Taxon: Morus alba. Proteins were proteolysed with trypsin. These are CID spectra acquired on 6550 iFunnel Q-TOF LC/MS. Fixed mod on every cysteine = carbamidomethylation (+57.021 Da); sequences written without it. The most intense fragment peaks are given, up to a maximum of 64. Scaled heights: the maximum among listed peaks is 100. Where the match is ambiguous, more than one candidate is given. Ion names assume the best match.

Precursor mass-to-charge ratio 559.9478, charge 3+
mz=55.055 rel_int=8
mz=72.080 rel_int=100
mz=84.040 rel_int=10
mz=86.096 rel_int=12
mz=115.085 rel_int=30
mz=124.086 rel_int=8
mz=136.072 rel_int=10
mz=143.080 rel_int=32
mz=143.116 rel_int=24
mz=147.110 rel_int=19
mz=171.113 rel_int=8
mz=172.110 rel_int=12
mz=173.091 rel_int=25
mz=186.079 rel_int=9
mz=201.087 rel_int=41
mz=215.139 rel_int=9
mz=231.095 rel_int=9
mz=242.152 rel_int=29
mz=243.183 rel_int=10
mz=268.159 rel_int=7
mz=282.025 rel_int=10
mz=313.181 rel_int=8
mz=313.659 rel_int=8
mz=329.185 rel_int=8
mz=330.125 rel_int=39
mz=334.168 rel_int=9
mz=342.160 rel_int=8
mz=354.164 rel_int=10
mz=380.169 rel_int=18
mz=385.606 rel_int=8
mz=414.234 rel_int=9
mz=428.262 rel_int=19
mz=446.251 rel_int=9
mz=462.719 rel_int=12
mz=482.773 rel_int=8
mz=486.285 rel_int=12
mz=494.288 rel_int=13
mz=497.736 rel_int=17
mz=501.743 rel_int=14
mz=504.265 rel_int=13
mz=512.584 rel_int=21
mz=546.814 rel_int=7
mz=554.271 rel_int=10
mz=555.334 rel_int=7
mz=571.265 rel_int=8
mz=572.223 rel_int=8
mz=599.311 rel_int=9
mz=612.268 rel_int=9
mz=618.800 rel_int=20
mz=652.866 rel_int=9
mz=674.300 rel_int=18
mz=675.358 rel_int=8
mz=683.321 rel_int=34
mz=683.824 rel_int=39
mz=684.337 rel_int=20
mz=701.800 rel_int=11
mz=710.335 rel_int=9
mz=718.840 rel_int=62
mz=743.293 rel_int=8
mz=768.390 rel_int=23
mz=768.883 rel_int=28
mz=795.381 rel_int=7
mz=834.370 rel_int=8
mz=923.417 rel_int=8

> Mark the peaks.
| m/z | ion |
|---|---|
| 428.262 | y4 |
| 923.417 | y9 |
| 497.736 | y10++ |
| 554.271 | y11++ |
| 618.800 | y12++ |
| 683.321 | y13++ |
| 718.840 | y14++ |
| 768.390 | y15++ |
| 512.584 | y15+++ |
| 143.080 | b2 |
| 242.152 | b3 |
| 313.181 | b4 |
| 571.265 | b6 |
| 710.335 | y14-NH3++ |
| 795.381 | y16-NH3++ |
| 115.085 | a2 |
| 143.116 | int AV-CO |
| 171.113 | int AV |
| 173.091 | int AE-CO |
| 201.087 | int AE |
| 72.080 | V immonium |
| 86.096 | L/I immonium |
| 683.824 | y13++ iso1 |

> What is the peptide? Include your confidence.
AAVAEELAEGHGDVGPR - 99%